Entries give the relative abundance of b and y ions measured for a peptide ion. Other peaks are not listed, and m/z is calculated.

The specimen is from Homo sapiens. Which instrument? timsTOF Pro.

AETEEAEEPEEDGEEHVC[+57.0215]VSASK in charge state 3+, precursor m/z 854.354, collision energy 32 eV
431.177 ... 69 <b4>
560.220 ... 66 <b5>
760.300 ... 34 <b7>
788.333 ... 70 <y14 2+>
836.860 ... 72 <y15 2+>
889.342 ... 29 <b8>
901.381 ... 91 <y16 2+>
965.902 ... 100 <y17 2+>
1001.421 ... 46 <y18 2+>
1065.942 ... 50 <y19 2+>
1180.987 ... 43 <y21 2+>

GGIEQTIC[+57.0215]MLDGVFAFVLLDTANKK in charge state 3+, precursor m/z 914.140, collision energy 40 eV
357.177 ... 100 <b4>
389.251 ... 60 <y3>
460.288 ... 31 <y4>
485.235 ... 56 <b5>
501.303 ... 71 <y9 2+>
561.336 ... 46 <y5>
586.283 ... 54 <b6>
676.362 ... 37 <y6>
683.890 ... 45 <y12 2+>
699.367 ... 39 <b7>
761.935 ... 32 <y14 2+>
789.446 ... 39 <y7>
859.398 ... 14 <b8>
875.991 ... 80 <y16 2+>
902.531 ... 43 <y8>
941.511 ... 64 <y17 2+>
990.438 ... 28 <b9>
1001.599 ... 35 <y9>
1021.526 ... 54 <y18 2+>
1078.068 ... 50 <y19 2+>
1103.522 ... 35 <b10>
1128.592 ... 58 <y20 2+>
1148.667 ... 39 <y10>
1192.621 ... 19 <y21 2+>
1219.704 ... 26 <y11>
1275.571 ... 20 <b12>
1366.773 ... 43 <y12>

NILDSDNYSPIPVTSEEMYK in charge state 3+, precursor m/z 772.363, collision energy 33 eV
444.194 ... 28 <y7 2+>
542.255 ... 100 <y9 2+>
543.277 ... 26 <b5>
570.259 ... 32 <y4>
690.839 ... 3 <y12 2+>
772.347 ... 40 <b7>
772.371 ... 32 <y13 2+>
887.382 ... 53 <y7>
1083.503 ... 32 <y9>

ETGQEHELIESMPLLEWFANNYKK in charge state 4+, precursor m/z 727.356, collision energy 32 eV
406.164 ... 57 <b7 2+>
438.271 ... 85 <y3>
535.775 ... 70 <y8 2+>
552.314 ... 20 <y4>
583.770 ... 64 <b10 2+>
600.296 ... 35 <y9 2+>
627.286 ... 38 <b11 2+>
656.838 ... 100 <y10 2+>
666.357 ... 19 <y5>
713.380 ... 53 <y11 2+>
737.394 ... 43 <y6>
761.906 ... 52 <y12 2+>
811.322 ... 56 <b7>
827.427 ... 33 <y13 2+>
870.943 ... 51 <y14 2+>
884.462 ... 56 <y7>
924.406 ... 43 <b8>
935.464 ... 22 <y15 2+>
992.006 ... 17 <y16 2+>
1070.542 ... 39 <y8>
1199.584 ... 5 <y9>